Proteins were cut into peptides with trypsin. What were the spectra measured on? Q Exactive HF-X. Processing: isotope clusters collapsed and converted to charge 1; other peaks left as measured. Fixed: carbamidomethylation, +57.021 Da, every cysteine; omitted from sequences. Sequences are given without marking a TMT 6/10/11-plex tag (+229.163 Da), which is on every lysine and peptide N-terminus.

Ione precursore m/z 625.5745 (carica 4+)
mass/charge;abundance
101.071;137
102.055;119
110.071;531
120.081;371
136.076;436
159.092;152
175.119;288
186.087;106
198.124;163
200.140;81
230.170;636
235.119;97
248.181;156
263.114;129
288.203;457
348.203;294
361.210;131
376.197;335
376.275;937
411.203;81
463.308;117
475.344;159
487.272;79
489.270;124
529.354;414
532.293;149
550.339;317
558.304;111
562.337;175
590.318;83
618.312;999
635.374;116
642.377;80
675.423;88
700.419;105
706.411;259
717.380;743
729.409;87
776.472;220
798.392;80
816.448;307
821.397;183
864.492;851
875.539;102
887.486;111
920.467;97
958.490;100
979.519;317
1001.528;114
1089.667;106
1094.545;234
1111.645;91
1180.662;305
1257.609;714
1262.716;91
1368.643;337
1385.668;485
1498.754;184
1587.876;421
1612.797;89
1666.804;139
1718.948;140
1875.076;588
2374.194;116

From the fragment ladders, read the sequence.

For precursor m/z 625.5745 and charge 4+: neutral mass 2498.269 Da.

Start at 19.018 (water plus a proton) and follow the y series from the C-terminus:
y1 175.119: +156.101 = R
y ion 864.492: +689.373 = a stretch of undetermined residues
y ion 979.519: +115.027 = D
y ion 1094.545: +115.026 = D
y ion 1257.609: +163.064 = Y
y ion 1385.668: +128.059 = Q
y ion 1498.754: +113.086 = L/I
y ion 1612.797: +114.043 = N
Last y ion to MH+: 886.48 = a stretch of undetermined residues

In the b series, reading runs from the N-terminus and begins at a proton (1.007):
b1 361.210: +360.203 = M with the terminal +229.16
b2 489.270: +128.060 = Q
b3 618.312: +129.042 = E
b4 717.380: +99.068 = V
b5 816.448: +99.068 = V
b6 887.486: +71.038 = A
b7 1001.528: +114.042 = N

From these steps alone: MQEVVANLQYDD<689.373>R. Mass does not tell L from I, so L stands for either.

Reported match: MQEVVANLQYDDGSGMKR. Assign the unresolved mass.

- GSGMK[TMT6plex]: calculated 689.373, observed 689.373
Peptide mass: 2498.266 Da (calculated).

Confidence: 99%
Peak identities: 175.119 y1, 864.492 y6, 979.519 y7, 1094.545 y8, 1257.609 y9, 1385.668 y10, 1498.754 y11, 1612.797 y12, 361.210 b1, 489.270 b2, 618.312 b3, 717.380 b4, 816.448 b5, 887.486 b6, 1001.528 b7, 1368.643 y10-NH3, 798.392 y12-NH3++, 1666.804 y13-NH3, 590.318 a3, 186.087 internal-AN, 101.071 imm. Q, 102.055 imm. E, 136.076 imm. Y, 230.170 whole tag